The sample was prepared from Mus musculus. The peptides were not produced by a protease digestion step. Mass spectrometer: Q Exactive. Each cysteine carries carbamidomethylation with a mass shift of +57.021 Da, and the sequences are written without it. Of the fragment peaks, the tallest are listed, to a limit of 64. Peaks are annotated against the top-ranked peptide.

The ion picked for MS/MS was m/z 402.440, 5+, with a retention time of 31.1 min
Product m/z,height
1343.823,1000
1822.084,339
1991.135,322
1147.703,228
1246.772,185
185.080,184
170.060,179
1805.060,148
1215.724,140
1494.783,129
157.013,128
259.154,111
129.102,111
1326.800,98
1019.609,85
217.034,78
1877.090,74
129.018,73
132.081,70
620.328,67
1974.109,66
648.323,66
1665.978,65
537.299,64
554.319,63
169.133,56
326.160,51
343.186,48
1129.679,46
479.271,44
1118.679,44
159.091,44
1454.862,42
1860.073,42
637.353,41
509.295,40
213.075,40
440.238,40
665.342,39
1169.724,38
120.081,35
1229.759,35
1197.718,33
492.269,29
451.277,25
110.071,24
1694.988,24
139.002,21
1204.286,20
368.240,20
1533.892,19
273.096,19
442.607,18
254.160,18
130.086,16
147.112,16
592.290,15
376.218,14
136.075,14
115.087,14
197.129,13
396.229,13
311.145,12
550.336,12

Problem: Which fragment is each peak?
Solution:
y12: 1343.82
y16: 1822.08
y10: 1147.70
y11: 1246.77
y16-NH3: 1805.06
y1-H2O: 129.10
y12-NH3: 1326.80
y9: 1019.61
b5-NH3: 648.32
y15: 1665.98
PV-CO internal: 169.13
b2-NH3: 326.16
b2: 343.19
RPPQ internal: 479.27
imm(W): 159.09
y13-NH3: 1454.86
b3: 440.24
imm(F): 120.08
RP internal: 254.16
y1-NH3: 130.09
y1: 147.11
PV internal: 197.13
PQPVK internal: 550.34

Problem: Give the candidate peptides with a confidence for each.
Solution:
- WRPPQPVKGRVVRASFK, probability 99%

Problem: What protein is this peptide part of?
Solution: Carbonic anhydrase 3 (Ca3, P16015), residues 244 to 260.